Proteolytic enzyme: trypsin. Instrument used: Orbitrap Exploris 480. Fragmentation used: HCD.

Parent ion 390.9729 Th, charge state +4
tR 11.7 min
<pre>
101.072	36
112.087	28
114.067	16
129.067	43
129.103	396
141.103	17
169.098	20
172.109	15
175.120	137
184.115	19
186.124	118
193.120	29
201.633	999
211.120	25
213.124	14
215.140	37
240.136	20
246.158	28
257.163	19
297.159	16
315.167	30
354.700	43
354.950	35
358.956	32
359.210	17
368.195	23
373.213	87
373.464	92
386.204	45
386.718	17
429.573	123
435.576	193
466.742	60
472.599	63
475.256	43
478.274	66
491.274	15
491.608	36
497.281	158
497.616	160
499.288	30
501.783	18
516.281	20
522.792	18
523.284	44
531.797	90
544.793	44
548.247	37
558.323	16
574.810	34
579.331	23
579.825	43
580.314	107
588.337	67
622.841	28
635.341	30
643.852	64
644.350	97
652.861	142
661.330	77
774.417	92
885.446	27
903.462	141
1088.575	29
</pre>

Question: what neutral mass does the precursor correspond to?
The neutral mass is 1559.862 Da, from (m/z − 1.00728) × 4.

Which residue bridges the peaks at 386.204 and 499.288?
A gap of 113.084 fits leucine or isoleucine (L/I), residue mass 113.084.

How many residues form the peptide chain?
A total of 13 residues.

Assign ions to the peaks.
201.633 [y3^2], 435.576 [y10^3], 497.616 [y12^3 13C], 497.281 [y12^3], 652.861 [y10^2], 175.120 [y1], 186.124 [int GK], 580.314 [b10^2], 644.350 [y10-17^2], 373.464 [y12^4 13C], 531.797 [y8^2], 373.213 [y12^4], 588.337 [y9^2], 478.274 [y11^3], 643.852 [y10-18^2], 466.742 [y7-17^2], 386.204 [b4], 523.284 [y8-17^2], 129.067 [b2], 579.825 [y9-17^2], 475.256 [y7^2], 548.247 [int FRED], 101.072 [a2], 358.956 [y11^4], 499.288 [b5], 315.167 [int GKE], 193.120 [y3-17^2], 112.087 [imm. R-17], 368.195 [b4-18], 579.331 [y9-18^2], 240.136 [b3-17], 257.163 [b3], 522.792 [b9^2], 386.718 [prec-17^4], 359.210 [y11^4 13C], 297.159 [int GKE-18]

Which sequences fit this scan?
* AGKEIIFREDARR | 0.99